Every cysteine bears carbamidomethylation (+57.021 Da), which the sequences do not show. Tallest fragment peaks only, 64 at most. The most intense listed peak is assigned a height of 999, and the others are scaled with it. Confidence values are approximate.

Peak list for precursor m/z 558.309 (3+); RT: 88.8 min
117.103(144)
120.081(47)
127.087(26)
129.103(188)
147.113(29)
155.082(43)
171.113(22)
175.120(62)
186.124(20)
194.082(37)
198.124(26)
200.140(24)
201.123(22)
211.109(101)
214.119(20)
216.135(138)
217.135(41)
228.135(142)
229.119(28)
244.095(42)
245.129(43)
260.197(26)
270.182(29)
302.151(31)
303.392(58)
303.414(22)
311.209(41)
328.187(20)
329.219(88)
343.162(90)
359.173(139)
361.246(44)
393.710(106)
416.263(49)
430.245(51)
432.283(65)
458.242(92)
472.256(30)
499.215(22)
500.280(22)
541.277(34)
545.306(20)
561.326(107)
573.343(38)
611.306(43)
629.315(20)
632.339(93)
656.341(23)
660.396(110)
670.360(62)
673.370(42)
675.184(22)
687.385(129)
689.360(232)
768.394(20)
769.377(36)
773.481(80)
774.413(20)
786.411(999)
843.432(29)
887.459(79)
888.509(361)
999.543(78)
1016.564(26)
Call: SKIPFNVTPGSEQIR
Estimated probability: 0.99
Mods: none; Calculated monoisotopic mass: 1671.8944 Da; Intensity explained: 55%; Backbone bonds with an ion: 11 of 14; Taxon: Drosophila melanogaster; Residues whose order the peaks leave open: S1-K2, P4-F5, Q13-I14
Assigned peaks:
y1	175.12
y3	416.26
y4	545.31
y5	632.34
y6	689.36
y7	786.41
y7 2+	393.71
y8	887.46
b2	216.14
b3	329.22
b5	573.34
b6	687.39
b2-H2O	198.12
b3-H2O	311.21
b6-NH3	670.36
internal PG-CO	127.09
internal PG	155.08
internal NV-CO	186.12
internal VT	201.12
internal NV	214.12
internal PF-CO	217.14
internal PF	245.13
internal PFN	359.17
internal PFNV	458.24
internal IPFN	472.26
internal PGSEQ	499.22
internal PFNVTP	656.34
imm F	120.08
Probable co-eluting peptide: VQDLVEATLK, 2+, precursor 558.32. Ions: y1 147.11, b2 228.14, y2 260.20, b3 343.16, y3 361.25, y4 432.28, y5 561.33, y6 660.40, y7 773.48, y8 888.51, y9 1016.56

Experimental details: Material from Drosophila melanogaster was analysed. Digest: trypsin. How were the ions fragmented? By HCD.